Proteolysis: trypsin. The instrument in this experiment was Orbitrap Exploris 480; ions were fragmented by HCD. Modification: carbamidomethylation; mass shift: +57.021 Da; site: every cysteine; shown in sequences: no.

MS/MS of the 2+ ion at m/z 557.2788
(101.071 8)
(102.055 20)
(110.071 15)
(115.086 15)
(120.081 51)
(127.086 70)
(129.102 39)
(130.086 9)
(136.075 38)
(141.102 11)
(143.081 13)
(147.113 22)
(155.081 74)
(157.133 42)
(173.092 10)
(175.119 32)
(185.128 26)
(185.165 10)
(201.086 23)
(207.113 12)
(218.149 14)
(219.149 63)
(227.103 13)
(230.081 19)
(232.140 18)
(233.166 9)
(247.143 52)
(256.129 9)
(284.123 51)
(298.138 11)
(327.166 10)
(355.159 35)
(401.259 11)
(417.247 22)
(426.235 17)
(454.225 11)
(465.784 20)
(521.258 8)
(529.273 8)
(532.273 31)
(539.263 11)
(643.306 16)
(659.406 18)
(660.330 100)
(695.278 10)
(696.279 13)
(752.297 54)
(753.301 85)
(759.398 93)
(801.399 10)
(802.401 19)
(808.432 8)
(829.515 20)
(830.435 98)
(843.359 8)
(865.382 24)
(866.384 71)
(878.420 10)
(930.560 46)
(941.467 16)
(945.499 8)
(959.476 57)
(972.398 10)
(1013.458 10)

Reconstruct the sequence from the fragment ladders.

The precursor appears at m/z 557.2788 with charge 2+; its neutral mass is 1112.543 Da.

y ladder as read from the C-terminus, with water plus a proton (19.018) as the base:
y1 175.119: +156.101 = R
y3 417.247: +242.128 = a gap that fits E + L/I, or K + N (order open)
y4 532.273: +115.026 = D
y5 660.330: +128.057 = Q
y6 759.398: +99.068 = V
y7 830.435: +71.037 = A
y8 959.476: +129.041 = E
From: last y ion; to: whole peptide (MH+); difference: 154.07 = a gap that fits G + P (order open)

Reading from the N-terminal end, the b series starts at a proton (1.007):
b2 155.081: +154.074 = a gap that fits G + P (order open)
b3 284.123: +129.042 = E
b4 355.159: +71.036 = A
b5 454.225: +99.066 = V

The steps fix [154.074 Da]EAVQD[242.128 Da]R, where a mass stands for residues that they leave open.

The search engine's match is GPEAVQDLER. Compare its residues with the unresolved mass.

Gap 154.074 -> GP (154.074)
Gap 242.128 -> LE (242.127)
The peptide's calculated mass is 1112.546 Da.

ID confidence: 99%
Peak labels:
y1 +R 175.119
y3 +LE 417.247
y4 +D 532.273
y5 +Q 660.330
y6 +V 759.398
y7 +A 830.435
y8 +E 959.476
b2 +GP 155.081
b3 +E 284.123
b4 +A 355.159
b5 +V 454.225
y5-NH3 643.306
y8-H2O 941.467
a2 127.086
a3 256.129
a4 327.166
a5 426.235
int. EA-CO 173.092
int. EA 201.086
int. PE 227.103
int. PEA 298.138
Imm-Q 101.071
Imm-E 102.055